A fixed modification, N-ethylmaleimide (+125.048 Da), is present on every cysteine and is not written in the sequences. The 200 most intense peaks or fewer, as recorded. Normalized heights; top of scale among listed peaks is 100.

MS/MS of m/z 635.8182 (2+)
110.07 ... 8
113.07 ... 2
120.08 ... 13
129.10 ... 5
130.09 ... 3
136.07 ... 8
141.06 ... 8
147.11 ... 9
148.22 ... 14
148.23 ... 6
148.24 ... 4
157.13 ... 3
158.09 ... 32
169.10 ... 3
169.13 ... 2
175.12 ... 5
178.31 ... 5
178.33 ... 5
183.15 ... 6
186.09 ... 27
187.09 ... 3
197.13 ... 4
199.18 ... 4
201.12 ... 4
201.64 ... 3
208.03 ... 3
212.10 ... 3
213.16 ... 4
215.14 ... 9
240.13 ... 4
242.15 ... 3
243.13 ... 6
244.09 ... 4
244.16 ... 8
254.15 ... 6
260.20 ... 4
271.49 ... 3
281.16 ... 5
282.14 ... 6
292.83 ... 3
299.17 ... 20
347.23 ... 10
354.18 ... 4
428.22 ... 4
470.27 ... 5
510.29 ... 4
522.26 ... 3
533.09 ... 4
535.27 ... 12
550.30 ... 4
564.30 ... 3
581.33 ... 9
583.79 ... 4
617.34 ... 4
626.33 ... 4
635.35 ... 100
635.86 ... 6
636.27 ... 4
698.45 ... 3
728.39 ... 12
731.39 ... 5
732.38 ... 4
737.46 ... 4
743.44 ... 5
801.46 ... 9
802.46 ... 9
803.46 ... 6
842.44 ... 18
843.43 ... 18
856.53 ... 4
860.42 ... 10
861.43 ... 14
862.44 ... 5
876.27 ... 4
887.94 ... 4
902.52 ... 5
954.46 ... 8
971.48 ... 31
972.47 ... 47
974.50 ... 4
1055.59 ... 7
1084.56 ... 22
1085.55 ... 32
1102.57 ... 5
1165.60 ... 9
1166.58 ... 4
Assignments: 147.11 = y1 +K, 260.20 = y2 +L, 347.23 = y3 +S, 510.29 = y4 +Y, 581.33 = y5 +A, 728.39 = y6 +F, 843.43 = y7 +N(deam), 972.47 = y8 +E, 1085.55 = y9 +L, 186.09 = b2 +NA, 299.17 = b3 +L, 428.22 = b4 +E, 129.10 = y1-18, 130.09 = y1-17, 564.30 = y5-17, 954.46 = y8-18, 281.16 = b3-18, 282.14 = b3-17, 158.09 = a2, 201.12 = internal-SL, 215.14 = internal-LE-28, 243.13 = internal-LE, 120.08 = imm(F), 136.07 = imm(Y)
Best hit: NALEN(deam)FAYSLK (prob. 0.98)
Molecular formula: C58H87N13O19 | Precursor mass error: -1.8 ppm | Observed mass: 1269.622 Da

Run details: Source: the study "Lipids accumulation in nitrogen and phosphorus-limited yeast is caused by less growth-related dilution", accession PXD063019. The study's record names Yarrowia lipolytica and Rhodotorula toruloides. Enzyme: trypsin. Acquired with HCD fragmentation.